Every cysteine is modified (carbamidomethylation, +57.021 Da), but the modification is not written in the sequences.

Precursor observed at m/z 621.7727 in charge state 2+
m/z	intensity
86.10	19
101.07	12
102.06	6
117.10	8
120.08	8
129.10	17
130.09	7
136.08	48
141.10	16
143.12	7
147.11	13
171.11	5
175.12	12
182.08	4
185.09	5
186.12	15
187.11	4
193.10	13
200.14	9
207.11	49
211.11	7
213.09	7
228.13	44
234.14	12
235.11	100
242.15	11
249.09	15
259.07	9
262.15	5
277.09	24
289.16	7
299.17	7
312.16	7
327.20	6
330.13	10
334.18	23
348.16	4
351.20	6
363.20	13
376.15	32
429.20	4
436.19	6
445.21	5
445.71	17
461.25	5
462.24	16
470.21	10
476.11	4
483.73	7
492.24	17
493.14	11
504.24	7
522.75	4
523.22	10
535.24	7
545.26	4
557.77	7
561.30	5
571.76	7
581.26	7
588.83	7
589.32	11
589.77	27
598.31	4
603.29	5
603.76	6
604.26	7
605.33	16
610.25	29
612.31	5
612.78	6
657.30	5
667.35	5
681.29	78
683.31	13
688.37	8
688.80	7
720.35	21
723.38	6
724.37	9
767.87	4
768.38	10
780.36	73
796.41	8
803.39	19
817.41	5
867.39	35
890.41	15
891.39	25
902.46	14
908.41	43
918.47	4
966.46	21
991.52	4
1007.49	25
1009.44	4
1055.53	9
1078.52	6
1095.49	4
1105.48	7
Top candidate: M(+15.99)EVM(+15.99)DLETSR (firm, 99%)
Cleavages seen: 9 of 9
Stretches of unproven order: none
Ions assigned: y1 = 175.12 | y2 = 262.15 | y3 = 363.20 | y4 = 492.24 | y5 = 605.33 | y6 = 720.35 | y7 = 867.39 | y8 = 966.46 | y8²⁺ = 483.73 | y9 = 1095.49 | b2 = 277.09 | b3 = 376.15 | y7-CH4SO = 803.39 | y8-CH4SO = 902.46 | b2-CH4SO = 213.09 | b2-H2O = 259.07 | b3-CH4SO = 312.16 | a2 = 249.09 | a3 = 348.16 | parent-CH4SO²⁺ = 589.77 | Imm-L/I = 86.10 | Imm-E = 102.06

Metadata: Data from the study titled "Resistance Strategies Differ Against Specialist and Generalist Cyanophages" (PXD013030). Conditions of this sample: organism: Synechococcus; treatment: cyanophage infection. Peptides were produced with trypsin as the protease. Instrument and fragmentation method: Q Exactive, HCD.